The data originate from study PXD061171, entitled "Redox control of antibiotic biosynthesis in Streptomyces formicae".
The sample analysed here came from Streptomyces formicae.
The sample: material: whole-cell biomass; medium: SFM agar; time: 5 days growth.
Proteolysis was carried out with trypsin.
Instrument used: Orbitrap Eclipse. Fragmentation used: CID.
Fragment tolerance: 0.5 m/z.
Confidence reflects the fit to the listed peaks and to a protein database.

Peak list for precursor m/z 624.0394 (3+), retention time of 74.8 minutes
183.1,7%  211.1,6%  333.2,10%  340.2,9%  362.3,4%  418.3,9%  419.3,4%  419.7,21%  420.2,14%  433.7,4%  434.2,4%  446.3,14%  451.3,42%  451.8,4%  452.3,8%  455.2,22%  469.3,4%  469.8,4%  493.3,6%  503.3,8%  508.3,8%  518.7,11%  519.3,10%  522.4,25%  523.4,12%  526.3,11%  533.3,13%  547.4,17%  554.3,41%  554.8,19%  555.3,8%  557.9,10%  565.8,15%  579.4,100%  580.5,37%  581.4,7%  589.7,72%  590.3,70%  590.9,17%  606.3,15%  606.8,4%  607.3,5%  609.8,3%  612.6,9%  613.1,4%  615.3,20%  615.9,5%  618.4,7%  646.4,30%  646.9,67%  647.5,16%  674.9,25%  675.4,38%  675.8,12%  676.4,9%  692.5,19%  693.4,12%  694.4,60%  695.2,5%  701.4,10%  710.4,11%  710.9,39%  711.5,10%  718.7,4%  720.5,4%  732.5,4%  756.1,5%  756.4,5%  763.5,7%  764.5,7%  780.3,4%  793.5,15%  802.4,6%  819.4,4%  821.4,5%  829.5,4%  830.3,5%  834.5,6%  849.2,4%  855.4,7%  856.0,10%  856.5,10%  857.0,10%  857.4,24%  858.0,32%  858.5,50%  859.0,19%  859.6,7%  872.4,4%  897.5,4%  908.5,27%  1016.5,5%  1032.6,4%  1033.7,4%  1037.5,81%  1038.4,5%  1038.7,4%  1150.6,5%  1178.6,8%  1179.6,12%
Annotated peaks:
- y1 +K[+304.2071], 451.3
- y2 +A, 522.4
- y3 +G, 579.4
- y4 +I, 692.5
- y5 +A, 763.5
- y6 +A, 834.5
- y8 +VV, 1032.6
- b4^2+, 419.7
- b6^2+ +VV, 518.7
- b7^2+ +A, 554.3
- b8 +A, 1178.6
- b8^2+, 589.7
- b9^2+ +I, 646.4
- b10^2+ +G, 675.4
- b4-17, 821.4
- b11^2+ or y11^2+, 710.4
Best hit: [+304.2071]-FRDDVVAAIGAK[+304.2071] (confidence 99%)
Formula: C72[13C]14H142N18[15N]4O23; Calculated mass: 1869.0969 Da; Error: -0.3 ppm; Bonds covered: 7 of 11; Taxon: Streptomyces formicae; Neutral mass: 1869.096 Da; Termini: one end was not made by the enzyme; Order not shown by the fragments: F1-D4